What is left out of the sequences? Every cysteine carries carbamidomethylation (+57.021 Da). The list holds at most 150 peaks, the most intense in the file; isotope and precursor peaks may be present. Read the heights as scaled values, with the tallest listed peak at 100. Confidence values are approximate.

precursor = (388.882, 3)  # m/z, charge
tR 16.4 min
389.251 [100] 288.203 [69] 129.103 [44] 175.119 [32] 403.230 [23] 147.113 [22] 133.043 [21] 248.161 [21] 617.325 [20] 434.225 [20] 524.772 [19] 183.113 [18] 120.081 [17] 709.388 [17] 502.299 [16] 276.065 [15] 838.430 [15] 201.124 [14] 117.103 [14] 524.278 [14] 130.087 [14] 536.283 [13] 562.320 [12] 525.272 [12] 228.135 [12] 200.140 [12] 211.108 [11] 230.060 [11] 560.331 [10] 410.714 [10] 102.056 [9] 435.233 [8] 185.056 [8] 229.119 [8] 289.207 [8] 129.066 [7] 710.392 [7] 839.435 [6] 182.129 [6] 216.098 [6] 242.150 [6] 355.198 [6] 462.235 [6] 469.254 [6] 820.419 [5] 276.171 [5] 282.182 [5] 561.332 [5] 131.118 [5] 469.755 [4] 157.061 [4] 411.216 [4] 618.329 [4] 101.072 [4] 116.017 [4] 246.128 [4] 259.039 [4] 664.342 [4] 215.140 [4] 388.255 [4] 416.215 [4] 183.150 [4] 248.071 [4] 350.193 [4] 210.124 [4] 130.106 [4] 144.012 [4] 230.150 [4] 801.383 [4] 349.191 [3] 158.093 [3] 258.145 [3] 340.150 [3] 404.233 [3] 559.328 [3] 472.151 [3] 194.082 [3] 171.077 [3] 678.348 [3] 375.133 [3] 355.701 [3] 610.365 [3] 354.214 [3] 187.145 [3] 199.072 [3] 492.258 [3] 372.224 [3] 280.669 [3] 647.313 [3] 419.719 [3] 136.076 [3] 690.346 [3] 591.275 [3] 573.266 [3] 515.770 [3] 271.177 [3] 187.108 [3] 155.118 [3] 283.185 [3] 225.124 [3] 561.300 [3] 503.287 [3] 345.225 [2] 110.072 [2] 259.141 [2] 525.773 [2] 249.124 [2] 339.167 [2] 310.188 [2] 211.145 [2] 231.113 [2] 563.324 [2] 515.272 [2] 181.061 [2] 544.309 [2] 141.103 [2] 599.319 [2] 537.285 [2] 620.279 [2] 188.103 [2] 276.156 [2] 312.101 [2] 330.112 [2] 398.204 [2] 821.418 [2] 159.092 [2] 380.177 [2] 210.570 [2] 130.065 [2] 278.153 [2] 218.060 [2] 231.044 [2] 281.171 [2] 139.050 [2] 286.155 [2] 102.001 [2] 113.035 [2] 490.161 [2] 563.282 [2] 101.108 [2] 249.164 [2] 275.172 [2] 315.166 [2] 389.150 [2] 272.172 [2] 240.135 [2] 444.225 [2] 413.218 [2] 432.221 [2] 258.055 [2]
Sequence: VQVEFKGETK
P(correct): 99%
Molecular formula: C52H85N13O17; Bonds covered: 7 of 9; Source protein: Heat shock cognate 70 kDa protein-like (LOC116288652, A0A6P8H4Q9); Precursor neutral mass: 1163.624 Da
Identified fragments:
  147.113 y1
  248.161 y2
  434.225 y4
  562.320 y5
  709.388 y6
  355.198 y6²⁺
  838.430 y7
  419.719 y7²⁺
  469.254 y8²⁺
  228.135 b2
  129.103 y1-H2O
  130.087 y1-NH3
  230.150 y2-H2O
  416.215 y4-H2O
  544.309 y5-H2O
  820.419 y7-H2O
  410.714 y7-H2O²⁺
  524.278 y9-H2O²⁺
  524.772 y9-NH3²⁺
  210.124 b2-H2O
  211.108 b2-NH3
  200.140 a2
  315.166 internal KGE
  462.235 internal EFKG
  101.072 imm(Q)
  101.108 imm(K)
  102.056 imm(E)
  120.081 imm(F)
  130.106 y1-H2O M+1
  249.164 y2 M+1
  355.701 y6²⁺ M+1
  411.216 y7-H2O²⁺ M+1
  469.755 y8²⁺ M+1
  525.272 y9-NH3²⁺ M+1
  525.773 y9-NH3²⁺ M+2
  563.324 y5 M+1
  710.392 y6 M+1
  821.418 y7-H2O M+1
  839.435 y7 M+1

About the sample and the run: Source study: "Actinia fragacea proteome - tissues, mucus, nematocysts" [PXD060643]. Sample origin: Actinia fragacea. Recorded for this sample: extract: SDT buffer protein extract, trypsin digest. Protein cleavage by trypsin. Run on Q Exactive HF, fragmented with HCD.